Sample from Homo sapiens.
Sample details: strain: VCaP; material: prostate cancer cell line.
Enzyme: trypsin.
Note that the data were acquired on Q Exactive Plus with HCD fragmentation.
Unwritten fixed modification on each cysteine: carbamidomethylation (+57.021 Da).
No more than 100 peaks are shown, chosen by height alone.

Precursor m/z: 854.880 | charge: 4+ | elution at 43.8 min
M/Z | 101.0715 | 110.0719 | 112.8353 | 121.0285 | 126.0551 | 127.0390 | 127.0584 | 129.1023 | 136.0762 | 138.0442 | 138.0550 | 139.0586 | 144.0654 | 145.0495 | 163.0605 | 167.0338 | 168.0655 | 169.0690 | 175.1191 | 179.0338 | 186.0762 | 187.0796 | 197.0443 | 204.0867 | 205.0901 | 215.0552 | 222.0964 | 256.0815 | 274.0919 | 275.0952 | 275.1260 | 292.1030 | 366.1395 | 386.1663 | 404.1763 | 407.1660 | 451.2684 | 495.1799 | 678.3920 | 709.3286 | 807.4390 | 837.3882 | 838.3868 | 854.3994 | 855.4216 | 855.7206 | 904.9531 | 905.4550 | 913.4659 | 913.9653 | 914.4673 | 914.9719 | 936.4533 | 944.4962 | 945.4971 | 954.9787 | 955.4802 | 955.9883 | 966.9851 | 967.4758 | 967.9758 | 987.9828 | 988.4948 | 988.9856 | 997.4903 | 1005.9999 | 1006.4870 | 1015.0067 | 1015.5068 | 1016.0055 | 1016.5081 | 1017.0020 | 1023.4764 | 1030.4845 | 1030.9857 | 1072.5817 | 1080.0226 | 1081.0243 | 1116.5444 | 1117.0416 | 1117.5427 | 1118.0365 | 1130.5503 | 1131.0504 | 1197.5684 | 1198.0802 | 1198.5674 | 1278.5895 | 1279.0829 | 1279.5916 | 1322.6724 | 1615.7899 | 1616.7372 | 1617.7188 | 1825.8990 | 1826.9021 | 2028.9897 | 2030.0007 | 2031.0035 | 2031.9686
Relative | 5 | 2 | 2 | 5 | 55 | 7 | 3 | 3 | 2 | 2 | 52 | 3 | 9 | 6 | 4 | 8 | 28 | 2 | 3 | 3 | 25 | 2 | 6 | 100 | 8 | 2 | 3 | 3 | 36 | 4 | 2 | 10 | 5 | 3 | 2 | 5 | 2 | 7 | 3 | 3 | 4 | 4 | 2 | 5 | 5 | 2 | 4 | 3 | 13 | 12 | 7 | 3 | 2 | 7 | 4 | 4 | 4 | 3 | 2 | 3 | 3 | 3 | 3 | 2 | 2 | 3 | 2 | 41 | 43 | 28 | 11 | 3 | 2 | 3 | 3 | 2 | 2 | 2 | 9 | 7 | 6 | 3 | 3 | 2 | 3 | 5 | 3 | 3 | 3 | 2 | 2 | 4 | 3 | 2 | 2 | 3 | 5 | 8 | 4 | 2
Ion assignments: 204.0867 HexNAc oxonium, 138.0550 HexNAc fragment oxonium, 1015.5068 Y1^2 isotope, 1015.0067 Y1^2, 274.0919 NeuAc-H2O oxonium, 168.0655 HexNAc-2H2O oxonium, 1016.0055 Y1^2 2nd isotope, 186.0762 HexNAc-H2O oxonium, 913.4659 Y0^2, 913.9653 Y0^2 isotope, 1016.5081 Y1^2 3rd isotope, 292.1030 NeuAc oxonium, 1116.5444 Y2^2, 144.0654 HexNAc fragment oxonium, 205.0901 HexNAc oxonium isotope, 2030.0007 Y1 isotope, 1117.0416 Y2^2 isotope, 944.4962 y7, 914.4673 Y0^2 2nd isotope, 1117.5427 Y2^2 2nd isotope, 2028.9897 Y1, 366.1395 HexHexNAc oxonium, 1198.0802 Y3^2 isotope, 101.0715 Q immonium, 2031.0035 Y1 2nd isotope, 275.0952 NeuAc-H2O oxonium isotope, 807.4390 y6, 945.4971 y7 isotope, 175.1191 y1, 914.9719 Y0^2 3rd isotope, 1279.0829 Y4^2 isotope, 139.0586 HexNAc fragment oxonium isotope, 1278.5895 Y4^2, 1118.0365 Y2^2 3rd isotope, 1826.9021 Y0 isotope, 1197.5684 Y3^2, 678.3920 y5, 1825.8990 Y0, 1322.6724 y10, 187.0796 HexNAc-H2O oxonium isotope, 1279.5916 Y4^2 2nd isotope, 110.0719 H immonium, 451.2684 y3, 1072.5817 y8, 136.0762 Y immonium, 169.0690 HexNAc-2H2O oxonium isotope
First choice: FLN(HexNAc4Hex3NeuAc1)ESYKHEQVYIR as its M+1 isotope (prob. 90%)
Mods: an N-glycan of composition HexNAc4Hex3NeuAc1 on N3 | Formula: C145H223N27O67 | Monoisotopic mass: 3414.4873 Da | Intensity explained: 70% | Backbone bonds with an ion: 7 of 13 | Precursor neutral mass: 3415.491 Da (M+1 peak) | Order not shown by the fragments: F1-E4, S5-Y6, Q10-V11, Y12-I13